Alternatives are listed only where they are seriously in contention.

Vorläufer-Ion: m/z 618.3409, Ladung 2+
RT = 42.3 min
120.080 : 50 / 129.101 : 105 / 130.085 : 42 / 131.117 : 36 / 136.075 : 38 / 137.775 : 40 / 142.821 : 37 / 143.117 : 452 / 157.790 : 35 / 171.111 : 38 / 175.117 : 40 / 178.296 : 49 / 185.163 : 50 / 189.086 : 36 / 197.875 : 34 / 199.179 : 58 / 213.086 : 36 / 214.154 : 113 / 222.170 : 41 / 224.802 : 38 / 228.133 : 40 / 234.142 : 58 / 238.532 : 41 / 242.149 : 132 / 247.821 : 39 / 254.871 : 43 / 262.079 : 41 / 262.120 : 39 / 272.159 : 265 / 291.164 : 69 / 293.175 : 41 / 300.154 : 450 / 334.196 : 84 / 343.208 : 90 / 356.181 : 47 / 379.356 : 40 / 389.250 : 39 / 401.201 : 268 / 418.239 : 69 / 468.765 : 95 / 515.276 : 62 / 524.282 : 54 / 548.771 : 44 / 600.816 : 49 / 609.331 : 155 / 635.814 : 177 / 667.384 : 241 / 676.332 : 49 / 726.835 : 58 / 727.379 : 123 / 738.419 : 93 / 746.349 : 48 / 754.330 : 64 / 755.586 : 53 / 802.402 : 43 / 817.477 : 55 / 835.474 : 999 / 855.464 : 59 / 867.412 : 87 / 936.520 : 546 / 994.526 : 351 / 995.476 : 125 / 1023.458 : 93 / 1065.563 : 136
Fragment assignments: a1 143.117 | b1 171.111 | y1 175.117 | internal-QV 228.133 | a2 272.159 | b2 300.154 | y6++ 334.196 | y3 343.208 | b3 401.201 | y8++ 418.239 | y9++ 468.765 | y10-H2O++ 524.282 | precursor-H2O++ 609.331 | y6 667.384 | y7 738.419 | y8 835.474 | y9 936.520 | y10 1065.563
First choice: (cam)-LETPAPQVPAR
P(correct): 0.70
Close rivals: something unlisted (0.30)
Precursor neutral mass: 1234.667 Da

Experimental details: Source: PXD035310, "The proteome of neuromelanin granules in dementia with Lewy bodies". organism=Homo sapiens. For digestion, trypsin was used. Acquisition details: instrument Orbitrap Fusion Lumos, fragmentation HCD.